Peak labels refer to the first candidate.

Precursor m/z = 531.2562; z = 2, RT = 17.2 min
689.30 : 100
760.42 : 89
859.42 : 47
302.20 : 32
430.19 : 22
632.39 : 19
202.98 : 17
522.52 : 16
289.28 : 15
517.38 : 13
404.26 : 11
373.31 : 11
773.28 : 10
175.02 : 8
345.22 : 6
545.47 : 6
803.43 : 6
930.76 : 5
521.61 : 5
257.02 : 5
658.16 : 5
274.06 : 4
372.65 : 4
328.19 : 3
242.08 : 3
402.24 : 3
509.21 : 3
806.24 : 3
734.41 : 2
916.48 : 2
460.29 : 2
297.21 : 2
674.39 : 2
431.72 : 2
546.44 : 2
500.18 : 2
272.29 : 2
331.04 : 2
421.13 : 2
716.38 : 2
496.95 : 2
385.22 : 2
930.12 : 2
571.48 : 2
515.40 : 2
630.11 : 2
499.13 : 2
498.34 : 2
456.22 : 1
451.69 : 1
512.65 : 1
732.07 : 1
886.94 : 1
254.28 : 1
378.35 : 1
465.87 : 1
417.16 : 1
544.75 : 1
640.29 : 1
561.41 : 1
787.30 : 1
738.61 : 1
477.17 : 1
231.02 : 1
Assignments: 289.28: y2; 404.26: y3; 517.38: y4; 632.39: y5; 689.30: y6; 760.42: y7; 859.42: y8; 202.98: b2; 302.20: b3; 373.31: b4; 430.19: b5; 545.47: b6; 773.28: b8; 274.06: a3; 402.24: a5; 175.02: y1 or a2; 522.52: prec-18^2; 546.44: b6+i
Interpretation: MAVAGDLDNR [99%]
Formula: C42H72N14O16S
Error: +0.7 ppm
Share of listed intensity explained: 80%
Bonds covered: 7 of 9
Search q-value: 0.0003
Stretches of unproven order: M1-A2, N9-R10

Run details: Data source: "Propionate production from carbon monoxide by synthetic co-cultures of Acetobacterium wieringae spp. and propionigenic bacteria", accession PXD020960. The study's record names Acetobacterium wieringae and Anaerotignum neopropionicum DSM 3847. Recorded for this sample: strain: Acetobacterium wieringae strain JM + Anaerotignum neopropionicum DSM 3847; material: cell pellet; treatment: carbon monoxide with 20 mM acetate; medium: basal medium with 1 mM formate, 0.1 g/L yeast extract, 20 mM acetate, CO/N2/CO2 (50:30:20) headspace; time: day 4; extract: SDS lysate, in-gel trypsin digest; fraction: gel slice 1. Protein cleavage by trypsin. The fragmentation method was CID, and the measurements were made on LTQ Orbitrap. Fragments were measured at unit resolution, so match them within 0.5 m/z.